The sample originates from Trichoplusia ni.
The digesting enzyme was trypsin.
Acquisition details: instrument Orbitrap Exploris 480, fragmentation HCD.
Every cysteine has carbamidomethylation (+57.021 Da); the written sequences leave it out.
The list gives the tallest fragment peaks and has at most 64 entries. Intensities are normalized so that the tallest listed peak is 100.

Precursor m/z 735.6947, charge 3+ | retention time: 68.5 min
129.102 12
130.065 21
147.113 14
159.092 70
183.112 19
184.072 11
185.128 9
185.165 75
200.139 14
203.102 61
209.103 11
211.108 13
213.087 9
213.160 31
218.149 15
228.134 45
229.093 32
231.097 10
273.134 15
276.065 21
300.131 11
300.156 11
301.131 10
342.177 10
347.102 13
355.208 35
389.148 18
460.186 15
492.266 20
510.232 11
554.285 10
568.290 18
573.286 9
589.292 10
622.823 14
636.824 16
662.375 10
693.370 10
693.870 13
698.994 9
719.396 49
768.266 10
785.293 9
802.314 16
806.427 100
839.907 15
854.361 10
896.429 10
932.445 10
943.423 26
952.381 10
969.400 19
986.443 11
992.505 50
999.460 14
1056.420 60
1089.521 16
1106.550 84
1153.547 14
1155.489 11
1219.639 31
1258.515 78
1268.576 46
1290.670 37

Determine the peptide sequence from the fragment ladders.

Since the precursor at m/z 735.6947 has charge 3+, its neutral mass is 2204.062 Da.

y ladder (C-terminus first), start = water + proton (19.018):
y1 147.113: +128.095 = K
y2 218.149: +71.036 = A
y3 355.208: +137.059 = H
y4 492.266: +137.058 = H
y6 662.375: +170.109 = a gap that fits A + V, or G + L/I (order open)
y7 719.396: +57.021 = G
y8 806.427: +87.031 = S
y9 992.505: +186.078 = W
y10 1106.550: +114.045 = N
y11 1219.639: +113.089 = L/I
y12 1290.670: +71.031 = A
The gap from the last y ion to the whole peptide (MH+) is 914.40, which corresponds to a gap of unknown composition

From a start of one proton (1.007), the b ions read from the N-terminal end:
b2 228.134: +227.127 = a gap that fits A + R, or L/I + N, or Q + V (order open)
b3 342.177: +114.043 = N
b 802.314: +460.137 = a gap of unknown composition
b 986.443: +184.129 = a gap that fits A + L/I (order open)

The complement of y 1290.670 lies 113.09 from b 802.314: L/I

Reading, N- to C-terminus: [gap 227.127]N[gap 460.137]LALNWSG[gap 170.109]HHAK (unresolved stretches are given as masses). Each L may be isoleucine.

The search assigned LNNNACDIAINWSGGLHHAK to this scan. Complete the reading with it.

Gap 227.127 -> LN (227.127)
Gap 460.137 -> NAC[Carbamidomethyl]D (460.138)
Gap 170.109 -> GL (170.106)
Total: 2204.055 Da calculated, 2204.062 Da from the precursor.

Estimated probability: 0.99
What each peak is:
mz,ion
129.102,y1-H2O
147.113,y1
159.092,immonium W
185.128,int(IA)
200.139,a2
209.103,int(HA)
211.108,b2-NH3
218.149,y2
228.134,b2
229.093,int(NN)
273.134,int(NW-CO)
276.065,int(CD)
300.131,int(NNA)
300.156,int(DIA)
301.131,int(NW)
342.177,b3
347.102,int(ACD)
355.208,y3
389.148,int(CDI)
460.186,int(ACDI)
492.266,y4
510.232,b5-NH3
662.375,y6
693.370,y13-H2O++
693.870,y13-NH3++
719.396,y7
785.293,b7-NH3
802.314,b7
806.427,y8
839.907,y15++
932.445,y17++
969.400,b9-NH3
986.443,b9
992.505,y9
1089.521,y10-NH3
1106.550,y10
1219.639,y11
1290.670,y12